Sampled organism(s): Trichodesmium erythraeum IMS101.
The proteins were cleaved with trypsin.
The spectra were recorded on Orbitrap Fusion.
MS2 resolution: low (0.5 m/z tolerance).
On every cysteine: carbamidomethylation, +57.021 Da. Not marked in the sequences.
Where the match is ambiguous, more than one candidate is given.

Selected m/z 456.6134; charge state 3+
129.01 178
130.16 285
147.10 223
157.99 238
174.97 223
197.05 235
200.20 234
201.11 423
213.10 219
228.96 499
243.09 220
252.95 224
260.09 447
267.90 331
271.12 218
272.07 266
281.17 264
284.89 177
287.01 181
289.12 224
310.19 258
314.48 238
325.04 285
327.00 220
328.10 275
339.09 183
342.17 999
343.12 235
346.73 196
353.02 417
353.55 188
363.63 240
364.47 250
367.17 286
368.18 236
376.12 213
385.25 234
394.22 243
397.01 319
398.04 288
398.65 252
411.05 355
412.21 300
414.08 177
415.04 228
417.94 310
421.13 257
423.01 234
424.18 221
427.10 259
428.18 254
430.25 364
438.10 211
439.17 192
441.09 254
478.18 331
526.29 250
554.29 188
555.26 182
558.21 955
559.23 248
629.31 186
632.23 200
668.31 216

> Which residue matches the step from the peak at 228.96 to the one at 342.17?
Gap of 113.21 observed, consistent with residue mass 113.08 for leucine or isoleucine (L/I).

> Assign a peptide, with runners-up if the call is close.
IDILVNAAGAGILK
Est. probability: 99%

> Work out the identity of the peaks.
y1 147.10; y2 260.09; y4 430.25; y6 558.21; y7 629.31; b2 228.96; b3 342.17; b5 554.29; b6 668.31; a2 201.11; y6 isotope 559.23

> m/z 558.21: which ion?
What appears at m/z 558.21 is y6, namely the last 6 residues (GAGILK), charge 1+.

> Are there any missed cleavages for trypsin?
There are none.